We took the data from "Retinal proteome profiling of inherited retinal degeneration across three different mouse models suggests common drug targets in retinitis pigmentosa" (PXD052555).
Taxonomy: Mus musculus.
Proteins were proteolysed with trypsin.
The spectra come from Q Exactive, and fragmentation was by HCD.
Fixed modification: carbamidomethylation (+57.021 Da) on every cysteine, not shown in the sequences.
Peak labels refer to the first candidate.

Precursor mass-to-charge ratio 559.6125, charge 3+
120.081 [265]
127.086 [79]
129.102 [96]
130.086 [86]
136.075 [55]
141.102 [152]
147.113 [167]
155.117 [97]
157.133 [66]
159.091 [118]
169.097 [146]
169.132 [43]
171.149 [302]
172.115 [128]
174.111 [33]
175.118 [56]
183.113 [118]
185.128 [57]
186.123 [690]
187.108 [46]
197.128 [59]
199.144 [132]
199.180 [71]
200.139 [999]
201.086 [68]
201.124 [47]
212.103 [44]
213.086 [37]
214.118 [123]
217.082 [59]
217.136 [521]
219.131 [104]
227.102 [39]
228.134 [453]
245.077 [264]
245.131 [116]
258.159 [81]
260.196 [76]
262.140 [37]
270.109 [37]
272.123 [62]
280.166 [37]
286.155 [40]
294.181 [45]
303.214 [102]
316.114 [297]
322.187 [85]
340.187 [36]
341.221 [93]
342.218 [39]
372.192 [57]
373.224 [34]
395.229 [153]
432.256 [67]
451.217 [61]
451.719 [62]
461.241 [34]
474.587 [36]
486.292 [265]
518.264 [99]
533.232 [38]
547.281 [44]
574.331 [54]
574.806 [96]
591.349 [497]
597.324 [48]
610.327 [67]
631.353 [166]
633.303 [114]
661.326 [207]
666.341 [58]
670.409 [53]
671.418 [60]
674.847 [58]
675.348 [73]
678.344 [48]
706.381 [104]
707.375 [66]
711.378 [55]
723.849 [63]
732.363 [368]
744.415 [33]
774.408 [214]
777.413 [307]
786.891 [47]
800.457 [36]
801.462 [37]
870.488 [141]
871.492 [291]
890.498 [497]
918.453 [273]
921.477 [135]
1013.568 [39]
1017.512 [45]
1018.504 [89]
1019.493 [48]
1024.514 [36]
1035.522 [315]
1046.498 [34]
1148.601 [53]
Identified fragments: 147.113 (y1), 432.256 (y3), 547.281 (y4), 661.326 (y5), 774.408 (y6), 921.477 (y7), 461.241 (y7^2+), 1035.522 (y8), 518.264 (y8^2+), 1148.601 (y9), 574.806 (y9^2+), 610.327 (y10^2+), 674.847 (y11^2+), 732.363 (y12^2+), 214.118 (b2), 129.102 (y1-H2O), 130.086 (y1-NH3), 1017.512 (y8-H2O), 723.849 (y12-NH3^2+), 186.123 (a2), 316.114 (internal DEA), 120.081 (imm(F)), 675.348 (y11^2+ 13C)
Possible sequences:
  NVDEAINFINDREK (prob. 99%)
PTMs: none
Formula: C71H113N21O26
Error: -0.5 ppm
Bond coverage: 11 of 13
Neutral mass: 1675.816 Da
Residues the ladder does not order: N1-V2, R12-E13